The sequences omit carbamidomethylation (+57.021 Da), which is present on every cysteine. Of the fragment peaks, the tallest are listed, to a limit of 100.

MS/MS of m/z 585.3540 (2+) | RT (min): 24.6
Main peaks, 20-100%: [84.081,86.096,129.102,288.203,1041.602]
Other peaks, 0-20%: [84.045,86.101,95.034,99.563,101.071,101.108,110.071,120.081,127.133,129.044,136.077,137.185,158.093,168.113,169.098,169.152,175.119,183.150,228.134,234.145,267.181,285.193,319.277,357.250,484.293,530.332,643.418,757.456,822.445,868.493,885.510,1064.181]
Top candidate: KGVQNILELR (moderate); alternatively KGVQNLLELR (very low)
The sequence fits with Ile and with Leu.
Assigned peaks (top candidate):
immonium E-H2O: 84.045
immonium K-NH3: 84.081
immonium L/I: 86.096
immonium Q: 101.071
a1+: 101.108
y1-NH3+: 158.093
b2-H2O+: 168.113
b2-NH3+: 169.098
y1+: 175.119
VQ internal: 228.134
b3-H2O+: 267.181
b3+: 285.193
y2+: 288.203
y4+: 530.332
y5+: 643.418
y6+: 757.456
y7-NH3+: 868.493
y7+: 885.510
y9+: 1041.602

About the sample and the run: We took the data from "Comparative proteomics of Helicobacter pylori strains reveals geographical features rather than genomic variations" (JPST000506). Sample details: organism: Helicobacter pylori. Enzyme used for proteolysis: trypsin.